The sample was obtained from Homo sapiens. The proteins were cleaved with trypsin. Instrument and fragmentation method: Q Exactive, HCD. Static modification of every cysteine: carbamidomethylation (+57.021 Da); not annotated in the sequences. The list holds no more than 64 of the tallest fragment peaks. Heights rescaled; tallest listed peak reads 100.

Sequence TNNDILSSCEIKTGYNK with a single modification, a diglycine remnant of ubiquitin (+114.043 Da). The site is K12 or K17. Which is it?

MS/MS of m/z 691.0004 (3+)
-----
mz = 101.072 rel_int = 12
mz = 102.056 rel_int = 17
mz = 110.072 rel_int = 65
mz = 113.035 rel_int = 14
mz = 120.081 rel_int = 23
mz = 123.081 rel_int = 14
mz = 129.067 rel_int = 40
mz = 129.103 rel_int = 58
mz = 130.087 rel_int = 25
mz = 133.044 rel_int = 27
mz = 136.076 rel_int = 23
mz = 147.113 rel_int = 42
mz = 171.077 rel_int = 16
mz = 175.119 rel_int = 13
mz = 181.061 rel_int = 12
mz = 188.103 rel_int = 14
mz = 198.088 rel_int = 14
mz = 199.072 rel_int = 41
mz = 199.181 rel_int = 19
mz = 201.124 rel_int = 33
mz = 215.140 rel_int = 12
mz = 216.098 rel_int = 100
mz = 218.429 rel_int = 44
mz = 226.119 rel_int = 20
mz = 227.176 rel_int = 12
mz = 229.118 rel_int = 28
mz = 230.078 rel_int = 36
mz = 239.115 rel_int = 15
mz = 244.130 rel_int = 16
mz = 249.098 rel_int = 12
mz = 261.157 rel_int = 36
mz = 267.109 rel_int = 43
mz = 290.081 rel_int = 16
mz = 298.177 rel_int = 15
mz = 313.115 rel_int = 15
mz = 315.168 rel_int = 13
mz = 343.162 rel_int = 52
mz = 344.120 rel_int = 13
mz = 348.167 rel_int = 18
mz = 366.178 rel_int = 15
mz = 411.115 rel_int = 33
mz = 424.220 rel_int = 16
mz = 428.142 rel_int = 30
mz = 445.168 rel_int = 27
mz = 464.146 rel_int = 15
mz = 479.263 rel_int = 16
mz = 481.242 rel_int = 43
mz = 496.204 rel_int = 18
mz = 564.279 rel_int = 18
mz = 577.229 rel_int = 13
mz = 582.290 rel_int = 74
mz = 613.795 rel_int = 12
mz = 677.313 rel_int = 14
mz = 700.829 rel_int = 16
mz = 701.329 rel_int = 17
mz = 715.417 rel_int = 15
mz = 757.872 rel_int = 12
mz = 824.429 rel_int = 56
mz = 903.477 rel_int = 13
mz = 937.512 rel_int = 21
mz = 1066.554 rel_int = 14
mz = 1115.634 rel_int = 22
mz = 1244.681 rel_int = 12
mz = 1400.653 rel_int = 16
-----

It is K12, and not K17, that fits y1 at 147.113, y4 at 481.242 and y5 at 582.290. Modified at K12: TNNDILSSCEIK(+114.04)TGYNK.

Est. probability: 99%
Ion assignments: y1 147.113; y2 261.157; y3 424.220; y4 481.242; y5 582.290; y6 824.429; y7 937.512; y8 1066.554; y9^2 613.795; y11 1400.653; y11^2 700.829; b2 216.098; b4 445.168; y1-H2O 129.103; y1-NH3 130.087; y2-NH3 244.130; y5-H2O 564.279; b2-H2O 198.088; b2-NH3 199.072; b3-NH3 313.115; b4-NH3 428.142; a2 188.103; IL-CO internal 199.181; LS internal 201.124; IL internal 227.176; DI internal 229.118; ND internal 230.078; CE internal 290.081; NDI internal 343.162; NND internal 344.120; SSCE internal 464.146; imm E 102.056; imm C(cam) 133.044; imm Y 136.076; y11^2 iso1 701.329
Likely co-fragmented peptide: HEVLLISAEQDK (2+), giving b2 267.109; b3 366.178; b4 479.263; y6 677.313; y8 903.477; y10 1115.634; y11 1244.681